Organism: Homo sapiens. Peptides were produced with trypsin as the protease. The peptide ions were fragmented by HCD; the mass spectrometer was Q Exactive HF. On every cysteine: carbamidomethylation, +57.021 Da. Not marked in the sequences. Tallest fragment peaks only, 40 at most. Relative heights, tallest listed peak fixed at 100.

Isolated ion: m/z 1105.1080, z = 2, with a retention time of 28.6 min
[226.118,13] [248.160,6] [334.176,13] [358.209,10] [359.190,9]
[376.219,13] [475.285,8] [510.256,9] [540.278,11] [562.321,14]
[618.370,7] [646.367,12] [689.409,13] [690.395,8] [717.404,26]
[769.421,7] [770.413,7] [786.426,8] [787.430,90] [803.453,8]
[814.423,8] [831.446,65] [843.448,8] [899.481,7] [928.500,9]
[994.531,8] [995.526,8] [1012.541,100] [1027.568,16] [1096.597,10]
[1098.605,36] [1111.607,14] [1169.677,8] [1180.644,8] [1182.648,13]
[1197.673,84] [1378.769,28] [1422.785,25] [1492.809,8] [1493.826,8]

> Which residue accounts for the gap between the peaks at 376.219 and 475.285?
A gap of 99.066 fits valine (V), residue mass 99.068.

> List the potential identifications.
ILQGPHANPVAVPQPGASVQTK
Reliability: 99%

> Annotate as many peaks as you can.
y2 at 248.16; y3 at 376.22; y4 at 475.29; y5 at 562.32; y8 at 787.43; y10 at 1012.54; y11 at 1111.61; y12 at 1182.65; y14 at 1378.77; y15 at 1492.81; y18²⁺ at 899.48; b6 at 646.37; b7 at 717.40; b8 at 831.45; b9 at 928.50; b10 at 1027.57; b11 at 1098.61; b12 at 1197.67; b14 at 1422.79; y3-H2O at 358.21; y3-NH3 at 359.19; y8-H2O at 769.42; y10-H2O at 994.53; b8-NH3 at 814.42; b12-NH3 at 1180.64; a6 at 618.37; a7 at 689.41; a8 at 803.45; a12 at 1169.68; precursor-NH3²⁺ at 1096.60; int. PQ at 226.12; int. PGASVQ at 540.28; y10-H2O 13C at 995.53

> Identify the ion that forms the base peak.
The peak at m/z 1012.541 is y10: the last 10 residues (PQPGASVQTK), charge 1+.

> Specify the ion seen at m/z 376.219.
m/z 376.219 represents y3, namely the last 3 residues (QTK), charge 1+.

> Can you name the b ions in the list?
b6, b7, b8, b9, b10, b11, b12 and b14.